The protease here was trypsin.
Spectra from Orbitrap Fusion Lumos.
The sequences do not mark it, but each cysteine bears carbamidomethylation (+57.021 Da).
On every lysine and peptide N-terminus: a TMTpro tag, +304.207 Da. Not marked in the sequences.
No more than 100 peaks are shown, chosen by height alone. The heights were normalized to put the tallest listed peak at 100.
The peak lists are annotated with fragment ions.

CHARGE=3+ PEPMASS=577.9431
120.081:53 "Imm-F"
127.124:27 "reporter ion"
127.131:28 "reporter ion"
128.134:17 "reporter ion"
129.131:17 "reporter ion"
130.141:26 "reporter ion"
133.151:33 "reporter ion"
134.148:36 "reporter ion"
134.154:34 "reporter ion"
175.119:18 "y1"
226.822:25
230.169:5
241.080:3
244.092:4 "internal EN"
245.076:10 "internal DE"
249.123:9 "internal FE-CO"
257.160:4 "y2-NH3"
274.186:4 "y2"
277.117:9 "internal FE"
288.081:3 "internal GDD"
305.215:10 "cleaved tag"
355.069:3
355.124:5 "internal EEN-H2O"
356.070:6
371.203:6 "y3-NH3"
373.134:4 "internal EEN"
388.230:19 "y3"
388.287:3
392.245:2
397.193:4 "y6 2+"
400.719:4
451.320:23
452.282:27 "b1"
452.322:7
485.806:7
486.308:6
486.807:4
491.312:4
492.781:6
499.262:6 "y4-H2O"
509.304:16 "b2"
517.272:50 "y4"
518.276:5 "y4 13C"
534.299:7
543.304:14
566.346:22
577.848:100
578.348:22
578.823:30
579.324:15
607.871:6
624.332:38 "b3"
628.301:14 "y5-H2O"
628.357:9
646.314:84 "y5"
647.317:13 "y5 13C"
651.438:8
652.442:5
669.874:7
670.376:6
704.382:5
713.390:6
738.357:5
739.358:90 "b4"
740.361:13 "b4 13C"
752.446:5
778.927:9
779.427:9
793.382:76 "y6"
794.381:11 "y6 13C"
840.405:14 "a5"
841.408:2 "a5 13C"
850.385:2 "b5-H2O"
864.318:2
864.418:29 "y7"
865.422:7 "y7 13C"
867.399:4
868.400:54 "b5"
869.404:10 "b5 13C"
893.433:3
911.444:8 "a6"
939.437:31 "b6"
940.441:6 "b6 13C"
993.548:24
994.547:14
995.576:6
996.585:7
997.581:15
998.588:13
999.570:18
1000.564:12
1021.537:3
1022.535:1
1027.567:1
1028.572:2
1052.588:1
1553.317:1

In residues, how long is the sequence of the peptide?
Peptide length = 12 residues.

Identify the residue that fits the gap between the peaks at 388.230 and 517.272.
The step is 129.042; glutamate (E) has residue mass 129.043 and matches it.

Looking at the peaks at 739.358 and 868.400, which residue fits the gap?
Observed difference: 129.042. Matching residue: glutamate (E). Residue mass: 129.043.

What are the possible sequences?
FGDDEAFEENVR
P(correct): 99%
Next best: none in contention

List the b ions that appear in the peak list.
b1, b2, b3, b4, b5 and b6.